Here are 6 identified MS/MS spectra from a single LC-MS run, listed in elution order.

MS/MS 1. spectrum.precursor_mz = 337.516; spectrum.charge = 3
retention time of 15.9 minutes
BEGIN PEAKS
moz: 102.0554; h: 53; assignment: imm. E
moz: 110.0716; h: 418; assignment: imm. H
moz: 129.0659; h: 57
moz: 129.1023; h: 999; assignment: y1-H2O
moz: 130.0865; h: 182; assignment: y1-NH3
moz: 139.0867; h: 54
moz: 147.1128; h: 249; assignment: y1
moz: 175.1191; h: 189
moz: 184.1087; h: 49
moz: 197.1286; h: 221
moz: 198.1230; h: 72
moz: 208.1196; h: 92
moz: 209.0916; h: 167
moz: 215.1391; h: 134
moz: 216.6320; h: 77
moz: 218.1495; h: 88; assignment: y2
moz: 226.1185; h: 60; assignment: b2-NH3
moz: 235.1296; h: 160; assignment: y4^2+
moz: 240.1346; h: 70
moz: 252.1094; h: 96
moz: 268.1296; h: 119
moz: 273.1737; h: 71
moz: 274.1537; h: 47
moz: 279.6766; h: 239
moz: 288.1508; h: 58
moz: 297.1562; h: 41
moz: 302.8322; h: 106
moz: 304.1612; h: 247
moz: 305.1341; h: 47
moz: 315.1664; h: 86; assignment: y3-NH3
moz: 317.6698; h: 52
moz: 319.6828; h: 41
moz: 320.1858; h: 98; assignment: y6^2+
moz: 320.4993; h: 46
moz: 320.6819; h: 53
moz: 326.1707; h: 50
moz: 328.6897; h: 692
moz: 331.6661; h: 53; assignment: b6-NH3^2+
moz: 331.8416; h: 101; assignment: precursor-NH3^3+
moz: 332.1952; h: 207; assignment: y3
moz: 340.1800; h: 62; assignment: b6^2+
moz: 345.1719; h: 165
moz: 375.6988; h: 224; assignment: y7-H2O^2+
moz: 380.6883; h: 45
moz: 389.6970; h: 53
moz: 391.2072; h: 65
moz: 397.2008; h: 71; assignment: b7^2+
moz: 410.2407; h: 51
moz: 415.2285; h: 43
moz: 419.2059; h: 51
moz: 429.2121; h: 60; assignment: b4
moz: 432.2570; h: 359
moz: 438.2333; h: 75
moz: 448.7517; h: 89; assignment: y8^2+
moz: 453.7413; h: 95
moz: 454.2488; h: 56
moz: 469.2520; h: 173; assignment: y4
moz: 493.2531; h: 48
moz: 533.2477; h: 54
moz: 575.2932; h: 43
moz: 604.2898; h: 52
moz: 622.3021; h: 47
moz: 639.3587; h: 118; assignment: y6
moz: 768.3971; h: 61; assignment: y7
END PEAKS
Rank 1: NKEGLHNAK
ID confidence: 0.99
Modified residues: none; Theoretical neutral mass: 1009.5305 Da; Protein's organism: Homo sapiens

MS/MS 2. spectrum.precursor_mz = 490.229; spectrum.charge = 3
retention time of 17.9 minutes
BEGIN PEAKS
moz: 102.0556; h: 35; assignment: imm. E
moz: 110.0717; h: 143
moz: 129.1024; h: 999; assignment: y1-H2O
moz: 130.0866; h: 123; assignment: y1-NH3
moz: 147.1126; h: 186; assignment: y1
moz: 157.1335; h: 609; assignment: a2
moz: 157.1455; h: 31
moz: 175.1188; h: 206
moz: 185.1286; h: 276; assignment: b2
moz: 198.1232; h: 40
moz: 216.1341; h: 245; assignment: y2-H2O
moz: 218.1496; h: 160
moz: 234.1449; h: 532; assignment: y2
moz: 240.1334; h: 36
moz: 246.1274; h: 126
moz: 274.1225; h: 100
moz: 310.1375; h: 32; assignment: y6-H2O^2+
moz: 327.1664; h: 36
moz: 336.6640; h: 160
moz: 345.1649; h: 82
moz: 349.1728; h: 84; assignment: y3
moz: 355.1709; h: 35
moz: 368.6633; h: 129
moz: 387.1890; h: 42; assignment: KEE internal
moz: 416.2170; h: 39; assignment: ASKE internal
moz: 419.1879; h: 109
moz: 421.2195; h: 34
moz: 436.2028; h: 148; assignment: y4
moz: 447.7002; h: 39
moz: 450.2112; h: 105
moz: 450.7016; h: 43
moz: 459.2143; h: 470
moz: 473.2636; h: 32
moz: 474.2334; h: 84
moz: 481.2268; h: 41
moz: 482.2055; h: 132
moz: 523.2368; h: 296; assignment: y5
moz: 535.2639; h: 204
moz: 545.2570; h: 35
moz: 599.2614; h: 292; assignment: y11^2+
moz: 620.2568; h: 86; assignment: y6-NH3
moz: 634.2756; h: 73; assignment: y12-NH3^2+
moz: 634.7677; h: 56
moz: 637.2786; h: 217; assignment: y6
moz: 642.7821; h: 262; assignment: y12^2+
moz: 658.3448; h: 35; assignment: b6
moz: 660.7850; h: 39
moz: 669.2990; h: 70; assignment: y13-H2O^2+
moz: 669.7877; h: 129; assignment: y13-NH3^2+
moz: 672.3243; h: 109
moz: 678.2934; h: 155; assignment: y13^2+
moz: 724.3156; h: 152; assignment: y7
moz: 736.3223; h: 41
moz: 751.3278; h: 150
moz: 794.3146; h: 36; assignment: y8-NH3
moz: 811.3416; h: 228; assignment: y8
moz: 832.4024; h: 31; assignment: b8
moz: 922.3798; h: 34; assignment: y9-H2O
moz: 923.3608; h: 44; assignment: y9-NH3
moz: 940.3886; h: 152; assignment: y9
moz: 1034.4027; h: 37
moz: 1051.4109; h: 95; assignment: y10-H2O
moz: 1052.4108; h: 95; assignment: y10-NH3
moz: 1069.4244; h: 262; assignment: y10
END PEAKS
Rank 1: LASKEESSNSSDSK
ID confidence: 0.99
Modified residues: none; Theoretical neutral mass: 1467.6689 Da; Protein's organism: Homo sapiens

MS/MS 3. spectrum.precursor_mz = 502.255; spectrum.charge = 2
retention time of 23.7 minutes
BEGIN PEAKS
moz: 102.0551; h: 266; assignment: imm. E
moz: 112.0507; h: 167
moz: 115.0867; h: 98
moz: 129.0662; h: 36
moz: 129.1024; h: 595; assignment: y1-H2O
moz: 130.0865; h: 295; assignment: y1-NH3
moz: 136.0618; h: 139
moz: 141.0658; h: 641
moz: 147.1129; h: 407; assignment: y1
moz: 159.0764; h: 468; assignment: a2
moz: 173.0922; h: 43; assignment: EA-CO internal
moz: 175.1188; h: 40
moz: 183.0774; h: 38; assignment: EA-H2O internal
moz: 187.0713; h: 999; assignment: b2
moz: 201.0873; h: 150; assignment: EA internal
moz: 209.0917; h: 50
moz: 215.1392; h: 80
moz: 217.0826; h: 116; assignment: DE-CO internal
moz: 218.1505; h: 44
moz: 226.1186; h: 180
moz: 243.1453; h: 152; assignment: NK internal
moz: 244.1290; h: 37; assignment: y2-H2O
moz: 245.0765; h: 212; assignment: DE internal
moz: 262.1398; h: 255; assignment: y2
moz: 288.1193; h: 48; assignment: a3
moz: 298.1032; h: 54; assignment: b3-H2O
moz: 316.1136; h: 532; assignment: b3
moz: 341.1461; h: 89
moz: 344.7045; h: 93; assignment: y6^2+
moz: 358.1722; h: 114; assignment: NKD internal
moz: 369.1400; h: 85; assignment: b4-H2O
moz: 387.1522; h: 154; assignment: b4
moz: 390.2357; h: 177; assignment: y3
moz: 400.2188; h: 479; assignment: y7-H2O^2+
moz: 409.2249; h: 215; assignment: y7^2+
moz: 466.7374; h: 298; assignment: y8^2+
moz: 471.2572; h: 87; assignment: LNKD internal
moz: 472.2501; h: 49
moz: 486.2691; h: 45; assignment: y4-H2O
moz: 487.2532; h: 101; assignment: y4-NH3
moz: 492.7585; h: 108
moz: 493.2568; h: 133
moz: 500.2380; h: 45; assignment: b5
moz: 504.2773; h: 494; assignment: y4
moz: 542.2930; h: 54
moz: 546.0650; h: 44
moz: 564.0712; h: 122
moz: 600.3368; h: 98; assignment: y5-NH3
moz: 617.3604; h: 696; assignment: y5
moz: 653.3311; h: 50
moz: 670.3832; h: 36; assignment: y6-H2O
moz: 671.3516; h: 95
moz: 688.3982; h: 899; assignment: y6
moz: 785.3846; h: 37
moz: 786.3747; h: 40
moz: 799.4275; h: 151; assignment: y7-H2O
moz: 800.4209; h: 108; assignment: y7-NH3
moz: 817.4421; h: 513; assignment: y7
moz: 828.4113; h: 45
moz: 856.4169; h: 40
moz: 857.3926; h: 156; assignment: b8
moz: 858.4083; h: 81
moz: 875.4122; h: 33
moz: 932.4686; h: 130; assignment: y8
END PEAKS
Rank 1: ADEALNKDK
ID confidence: 0.99
Modified residues: none; Theoretical neutral mass: 1002.4982 Da; Protein's organism: Homo sapiens

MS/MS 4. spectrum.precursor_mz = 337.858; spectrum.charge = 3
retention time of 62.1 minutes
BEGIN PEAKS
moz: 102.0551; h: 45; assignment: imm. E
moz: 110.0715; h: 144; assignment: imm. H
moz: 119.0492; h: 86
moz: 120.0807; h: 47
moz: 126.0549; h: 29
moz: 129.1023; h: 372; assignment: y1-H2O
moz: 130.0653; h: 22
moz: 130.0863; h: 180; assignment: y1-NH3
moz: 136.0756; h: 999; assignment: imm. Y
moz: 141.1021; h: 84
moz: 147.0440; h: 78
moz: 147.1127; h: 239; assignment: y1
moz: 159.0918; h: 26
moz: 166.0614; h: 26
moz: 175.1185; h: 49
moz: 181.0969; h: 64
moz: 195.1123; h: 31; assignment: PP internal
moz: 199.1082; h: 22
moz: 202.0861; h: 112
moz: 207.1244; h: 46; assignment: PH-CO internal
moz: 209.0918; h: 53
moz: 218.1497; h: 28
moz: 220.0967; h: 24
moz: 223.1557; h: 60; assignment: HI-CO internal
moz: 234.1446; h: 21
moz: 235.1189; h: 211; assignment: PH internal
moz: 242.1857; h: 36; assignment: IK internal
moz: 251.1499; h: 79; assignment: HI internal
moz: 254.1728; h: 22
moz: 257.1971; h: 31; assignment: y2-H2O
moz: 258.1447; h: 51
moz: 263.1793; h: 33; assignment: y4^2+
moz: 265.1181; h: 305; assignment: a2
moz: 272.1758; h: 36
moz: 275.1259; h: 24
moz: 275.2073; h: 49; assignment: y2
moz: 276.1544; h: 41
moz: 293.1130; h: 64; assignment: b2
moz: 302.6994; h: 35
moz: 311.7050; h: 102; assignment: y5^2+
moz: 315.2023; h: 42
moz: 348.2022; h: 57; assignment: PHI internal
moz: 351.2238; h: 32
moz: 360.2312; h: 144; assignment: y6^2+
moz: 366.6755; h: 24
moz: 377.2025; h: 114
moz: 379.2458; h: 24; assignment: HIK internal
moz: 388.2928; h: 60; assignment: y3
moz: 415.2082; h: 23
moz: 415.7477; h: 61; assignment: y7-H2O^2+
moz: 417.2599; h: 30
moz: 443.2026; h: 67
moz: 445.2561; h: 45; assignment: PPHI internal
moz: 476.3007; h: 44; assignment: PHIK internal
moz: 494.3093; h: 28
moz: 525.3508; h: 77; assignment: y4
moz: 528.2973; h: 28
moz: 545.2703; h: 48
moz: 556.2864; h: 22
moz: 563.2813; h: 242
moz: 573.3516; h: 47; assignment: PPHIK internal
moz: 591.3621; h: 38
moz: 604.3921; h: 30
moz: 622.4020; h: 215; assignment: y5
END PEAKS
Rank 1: YEPPHIKK
ID confidence: 0.99
Modified residues: none; Theoretical neutral mass: 1010.5549 Da; Protein's organism: Homo sapiens

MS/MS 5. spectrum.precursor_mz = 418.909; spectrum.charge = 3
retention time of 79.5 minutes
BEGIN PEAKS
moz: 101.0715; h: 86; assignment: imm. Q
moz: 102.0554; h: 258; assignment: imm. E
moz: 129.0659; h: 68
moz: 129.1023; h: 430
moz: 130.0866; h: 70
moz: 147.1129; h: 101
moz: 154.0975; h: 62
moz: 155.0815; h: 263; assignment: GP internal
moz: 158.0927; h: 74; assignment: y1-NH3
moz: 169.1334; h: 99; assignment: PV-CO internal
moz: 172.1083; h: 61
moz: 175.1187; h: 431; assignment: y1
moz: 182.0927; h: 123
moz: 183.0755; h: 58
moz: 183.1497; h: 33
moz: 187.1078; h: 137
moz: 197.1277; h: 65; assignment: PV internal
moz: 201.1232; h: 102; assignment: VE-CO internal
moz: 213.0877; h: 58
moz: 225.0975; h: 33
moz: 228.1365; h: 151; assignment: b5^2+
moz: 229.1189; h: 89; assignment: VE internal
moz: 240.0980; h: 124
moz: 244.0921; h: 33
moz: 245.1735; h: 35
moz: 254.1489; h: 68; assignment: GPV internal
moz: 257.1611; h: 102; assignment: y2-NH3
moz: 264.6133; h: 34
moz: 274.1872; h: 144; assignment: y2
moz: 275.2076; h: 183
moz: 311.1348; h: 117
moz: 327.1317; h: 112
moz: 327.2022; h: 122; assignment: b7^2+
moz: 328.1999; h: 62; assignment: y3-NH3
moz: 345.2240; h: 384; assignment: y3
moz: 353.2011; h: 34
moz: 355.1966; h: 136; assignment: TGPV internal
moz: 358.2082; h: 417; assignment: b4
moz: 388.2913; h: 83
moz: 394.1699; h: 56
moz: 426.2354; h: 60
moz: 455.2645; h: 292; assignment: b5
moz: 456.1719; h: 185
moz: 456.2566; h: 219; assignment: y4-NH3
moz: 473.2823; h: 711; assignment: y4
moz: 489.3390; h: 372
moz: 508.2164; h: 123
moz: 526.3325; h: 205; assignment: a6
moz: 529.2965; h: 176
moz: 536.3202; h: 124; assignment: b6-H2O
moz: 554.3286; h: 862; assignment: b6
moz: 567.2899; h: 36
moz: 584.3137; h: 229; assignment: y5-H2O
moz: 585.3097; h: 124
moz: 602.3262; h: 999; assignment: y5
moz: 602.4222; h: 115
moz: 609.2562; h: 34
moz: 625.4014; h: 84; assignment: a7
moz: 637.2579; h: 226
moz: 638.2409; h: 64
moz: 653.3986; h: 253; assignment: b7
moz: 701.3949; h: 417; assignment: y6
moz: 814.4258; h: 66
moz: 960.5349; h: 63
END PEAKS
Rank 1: KATGPVVEQAVR
ID confidence: 0.99
Modified residues: none; Theoretical neutral mass: 1253.7092 Da; Protein's organism: Homo sapiens

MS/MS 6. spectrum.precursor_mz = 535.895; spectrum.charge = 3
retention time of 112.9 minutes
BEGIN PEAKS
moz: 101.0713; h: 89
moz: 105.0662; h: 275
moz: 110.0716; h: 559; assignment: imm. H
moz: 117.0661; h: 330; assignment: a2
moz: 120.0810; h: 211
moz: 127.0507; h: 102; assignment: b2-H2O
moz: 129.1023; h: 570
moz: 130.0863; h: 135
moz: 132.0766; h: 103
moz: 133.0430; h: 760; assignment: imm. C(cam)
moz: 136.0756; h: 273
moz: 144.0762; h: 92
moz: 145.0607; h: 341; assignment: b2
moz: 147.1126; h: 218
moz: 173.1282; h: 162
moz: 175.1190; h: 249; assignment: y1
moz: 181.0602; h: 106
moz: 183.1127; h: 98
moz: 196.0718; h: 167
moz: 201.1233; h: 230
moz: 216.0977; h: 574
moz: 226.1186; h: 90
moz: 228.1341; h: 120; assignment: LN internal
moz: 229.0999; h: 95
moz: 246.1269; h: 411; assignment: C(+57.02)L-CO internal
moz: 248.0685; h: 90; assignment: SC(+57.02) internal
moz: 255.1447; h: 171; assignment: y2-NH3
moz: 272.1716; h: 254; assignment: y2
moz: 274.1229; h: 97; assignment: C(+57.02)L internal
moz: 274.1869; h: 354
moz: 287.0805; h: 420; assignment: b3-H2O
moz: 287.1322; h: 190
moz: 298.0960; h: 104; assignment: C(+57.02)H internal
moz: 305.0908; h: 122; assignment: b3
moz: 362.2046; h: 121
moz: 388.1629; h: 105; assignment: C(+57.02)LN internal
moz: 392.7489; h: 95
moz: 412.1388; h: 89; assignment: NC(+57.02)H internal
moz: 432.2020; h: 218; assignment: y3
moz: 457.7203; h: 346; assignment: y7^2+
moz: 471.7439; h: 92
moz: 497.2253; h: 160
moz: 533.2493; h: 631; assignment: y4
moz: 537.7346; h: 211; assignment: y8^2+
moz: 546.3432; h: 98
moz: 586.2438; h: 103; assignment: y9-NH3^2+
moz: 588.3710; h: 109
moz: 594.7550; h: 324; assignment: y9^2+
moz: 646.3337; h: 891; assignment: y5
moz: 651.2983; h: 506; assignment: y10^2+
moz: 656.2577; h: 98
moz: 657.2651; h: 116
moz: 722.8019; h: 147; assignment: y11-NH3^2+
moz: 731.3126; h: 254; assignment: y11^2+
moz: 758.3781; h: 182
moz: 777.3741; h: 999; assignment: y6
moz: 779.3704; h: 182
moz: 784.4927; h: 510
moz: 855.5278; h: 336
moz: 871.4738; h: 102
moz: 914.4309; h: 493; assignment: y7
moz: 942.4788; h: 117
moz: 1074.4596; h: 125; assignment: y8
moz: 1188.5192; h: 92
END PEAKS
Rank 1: GSC(+57.02)LNC(+57.02)HMLTC(+57.02)PR
ID confidence: 0.99
Modified residues: carbamidomethylation on C3, carbamidomethylation on C6 and carbamidomethylation on C11; Theoretical neutral mass: 1604.6680 Da; Protein's organism: Homo sapiens

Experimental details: The sample under study is from Homo sapiens. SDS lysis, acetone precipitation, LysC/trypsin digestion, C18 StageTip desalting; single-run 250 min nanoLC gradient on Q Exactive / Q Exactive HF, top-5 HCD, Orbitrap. Conditions of this sample: material: cell line; strain: PEO1. Digestion protease: trypsin. Fragmentation by HCD.